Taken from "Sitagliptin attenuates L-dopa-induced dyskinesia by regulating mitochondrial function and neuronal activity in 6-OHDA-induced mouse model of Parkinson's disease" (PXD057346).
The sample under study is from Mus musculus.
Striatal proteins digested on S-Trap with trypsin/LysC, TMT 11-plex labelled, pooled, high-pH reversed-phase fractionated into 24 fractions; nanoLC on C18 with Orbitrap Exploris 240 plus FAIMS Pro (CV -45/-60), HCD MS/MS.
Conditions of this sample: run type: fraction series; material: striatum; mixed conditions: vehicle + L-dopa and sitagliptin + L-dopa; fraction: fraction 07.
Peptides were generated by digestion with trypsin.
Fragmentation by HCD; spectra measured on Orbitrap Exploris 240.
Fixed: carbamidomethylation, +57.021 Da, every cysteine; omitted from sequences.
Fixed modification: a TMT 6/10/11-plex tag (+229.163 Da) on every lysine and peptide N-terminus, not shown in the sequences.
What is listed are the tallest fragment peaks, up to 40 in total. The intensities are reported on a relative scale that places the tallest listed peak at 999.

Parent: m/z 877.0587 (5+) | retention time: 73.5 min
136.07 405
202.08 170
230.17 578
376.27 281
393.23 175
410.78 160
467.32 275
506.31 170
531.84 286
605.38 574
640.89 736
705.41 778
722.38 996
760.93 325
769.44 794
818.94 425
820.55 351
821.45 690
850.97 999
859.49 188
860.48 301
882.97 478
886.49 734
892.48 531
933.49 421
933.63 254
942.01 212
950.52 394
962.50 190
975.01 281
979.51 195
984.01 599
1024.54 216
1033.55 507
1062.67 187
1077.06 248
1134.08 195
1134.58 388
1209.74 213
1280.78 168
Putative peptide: YLSEVASGENKQTTVSNSQQAYQEAFEISKK
Conf.: very strong, 99%
Formula: C181[13C]16H314N44[15N]4O63 | Calculated monoisotopic mass: 4380.3260 Da | Share of listed intensity explained: 96% | Bonds covered: 24 of 30 | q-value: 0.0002 | Species: Mus musculus | Precursor neutral mass: 4380.257 Da | Residues whose order the peaks leave open: S3-E4, G8-K11, S18-Q19, S29-K30
Peak identities: imm Y (136.07); int(SN) (202.08); whole tag (230.17); y1 (376.27); b1 (393.23); y3++ (410.78); y4++ (467.32); b2 (506.31); y5++ (531.84); y6++ (605.38); y7++ (640.89); y8++ (705.41); b4 (722.38); y9-NH3++ (760.93); y9++ (769.44); b11++ (818.94); y3 (820.55); b5 (821.45); y10++ (850.97); b12++ (882.97); y11++ (886.49); b6 (892.48); b13++ (933.49); y4 (933.63); y12-NH3++ (942.01); y12++ (950.52); b14-H2O++ (975.01); b7 (979.51); b14++ (984.01); b15-H2O++ (1024.54); b15++ (1033.55); y5 (1062.67); b16++ (1077.06); b17++ (1134.08); b17++ 13C (1134.58); y6 (1209.74); y7 (1280.78)